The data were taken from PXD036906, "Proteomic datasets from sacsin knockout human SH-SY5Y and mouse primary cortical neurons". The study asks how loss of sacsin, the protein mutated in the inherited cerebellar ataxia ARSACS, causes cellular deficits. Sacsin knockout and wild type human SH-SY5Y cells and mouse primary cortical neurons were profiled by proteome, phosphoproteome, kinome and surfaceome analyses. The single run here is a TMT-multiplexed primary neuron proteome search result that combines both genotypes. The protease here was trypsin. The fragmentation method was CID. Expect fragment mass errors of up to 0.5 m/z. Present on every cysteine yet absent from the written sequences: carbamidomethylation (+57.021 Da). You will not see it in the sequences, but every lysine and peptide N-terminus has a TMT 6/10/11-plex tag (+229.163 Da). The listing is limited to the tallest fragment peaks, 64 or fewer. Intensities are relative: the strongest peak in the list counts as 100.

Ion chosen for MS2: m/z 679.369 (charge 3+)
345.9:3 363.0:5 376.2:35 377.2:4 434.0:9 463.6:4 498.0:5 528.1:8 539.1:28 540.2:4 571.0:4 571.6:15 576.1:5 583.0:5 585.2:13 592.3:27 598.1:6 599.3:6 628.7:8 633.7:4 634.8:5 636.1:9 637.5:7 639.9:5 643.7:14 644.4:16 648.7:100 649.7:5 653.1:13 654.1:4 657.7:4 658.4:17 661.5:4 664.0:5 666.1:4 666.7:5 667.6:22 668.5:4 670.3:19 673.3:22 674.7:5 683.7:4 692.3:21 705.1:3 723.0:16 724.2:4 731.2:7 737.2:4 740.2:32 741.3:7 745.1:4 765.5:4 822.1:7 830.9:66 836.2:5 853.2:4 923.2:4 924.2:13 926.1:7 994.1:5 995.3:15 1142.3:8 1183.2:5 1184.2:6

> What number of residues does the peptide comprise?
It has 13 residues.

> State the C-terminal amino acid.
Residue: lysine (K).

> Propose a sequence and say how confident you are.
LLEPDEEQLSNYK - 0.99

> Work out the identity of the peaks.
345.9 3 ?
363.0 5 ?
376.2 35 y(1)
377.2 4 y(1)+i
434.0 9 ?
463.6 4 b(6)^2
498.0 5 ?
528.1 8 b(7)^2
539.1 28 y(2)
540.2 4 y(2)+i
571.0 4 ?
571.6 15 ?
576.1 5 ?
583.0 5 ?
585.2 13 b(3)
592.3 27 b(8)^2
598.1 6 ?
599.3 6 ?
628.7 8 ?
633.7 4 ?
634.8 5 ?
636.1 9 y(3)-17
637.5 7 ?
639.9 5 ?
643.7 14 ?
644.4 16 ?
648.7 100 b(9)^2
649.7 5 ?
653.1 13 y(3)
654.1 4 y(3)+i
657.7 4 ?
658.4 17 ?
661.5 4 ?
664.0 5 ?
666.1 4 ?
666.7 5 ?
667.6 22 ?
668.5 4 ?
670.3 19 ?
673.3 22 parent-18^3
674.7 5 ?
683.7 4 ?
692.3 21 b(10)^2
705.1 3 ?
723.0 16 ?
724.2 4 ?
731.2 7 ?
737.2 4 ?
740.2 32 y(4)
741.3 7 y(4)+i
745.1 4 ?
765.5 4 ?
822.1 7 ?
830.9 66 b(12)^2
836.2 5 ?
853.2 4 y(5)
923.2 4 ?
924.2 13 ?
926.1 7 ?
994.1 5 ?
995.3 15 ?
1142.3 8 ?
1183.2 5 ?
1184.2 6 ?

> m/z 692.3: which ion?
The identity of the m/z 692.3 peak is b(10)^2: the first 10 residues (LLEPDEEQLS), charge 2+.